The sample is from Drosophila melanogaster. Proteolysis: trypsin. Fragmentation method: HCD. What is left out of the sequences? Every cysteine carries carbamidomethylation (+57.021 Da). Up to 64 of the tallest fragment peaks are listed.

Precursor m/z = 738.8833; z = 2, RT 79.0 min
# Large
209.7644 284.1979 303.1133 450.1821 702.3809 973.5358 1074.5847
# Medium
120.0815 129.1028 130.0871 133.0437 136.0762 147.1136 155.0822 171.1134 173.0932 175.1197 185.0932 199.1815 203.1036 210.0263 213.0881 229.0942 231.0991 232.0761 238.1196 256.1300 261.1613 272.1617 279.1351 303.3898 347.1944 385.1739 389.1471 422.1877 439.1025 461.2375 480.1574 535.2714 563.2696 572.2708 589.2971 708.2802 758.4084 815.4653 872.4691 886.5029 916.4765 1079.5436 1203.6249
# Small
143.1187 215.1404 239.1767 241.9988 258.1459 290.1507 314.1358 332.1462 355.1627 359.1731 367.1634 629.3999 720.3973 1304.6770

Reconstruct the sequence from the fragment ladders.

The precursor appears at m/z 738.8833 with charge 2+; its neutral mass is 1475.752 Da.

The y ladder begins at 19.018 (water plus a proton) and is read from the C-terminus:
y1 147.1136: +128.0958 = K
y3 347.1944: +200.0808 = possibly A + E (order not shown)
y4 461.2375: +114.0431 = N
y5 589.2971: +128.0596 = Q
y6 702.3809: +113.0838 = L/I
y7 815.4653: +113.0844 = L/I
y8 886.5029: +71.0376 = A
y9 973.5358: +87.0329 = S
y10 1074.5847: +101.0489 = T
y11 1203.6249: +129.0402 = E
y12 1304.6770: +101.0521 = T
MH+ exceeds the last y ion by 172.08, corresponding to possibly A + T (order not shown)

These steps get as far as (172.08 Da)TETSALLQN(200.0808 Da)K, leaving the gaps open. L is written for L/I.

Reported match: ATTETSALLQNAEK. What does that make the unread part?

Gap 172.08 -> AT (172.085)
Gap 200.0808 -> AE (200.080)
Total: 1475.747 Da calculated, 1475.752 Da from the precursor.

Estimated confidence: near certain, 99%
Matched peaks:
y1-H2O 129.1028
y1-NH3 130.0871
y1 147.1136
b2-H2O 155.0822
b2 173.0932
b3-H2O 256.1300
y2-H2O 258.1459
SAL internal 272.1617
TTE-H2O internal 314.1358
TTE internal 332.1462
y3 347.1944
b4-H2O 385.1739
y4 461.2375
y5-NH3 572.2708
y5 589.2971
y6 702.3809
y7 815.4653
y8 886.5029
y9 973.5358
y10 1074.5847
y11 1203.6249
y12 1304.6770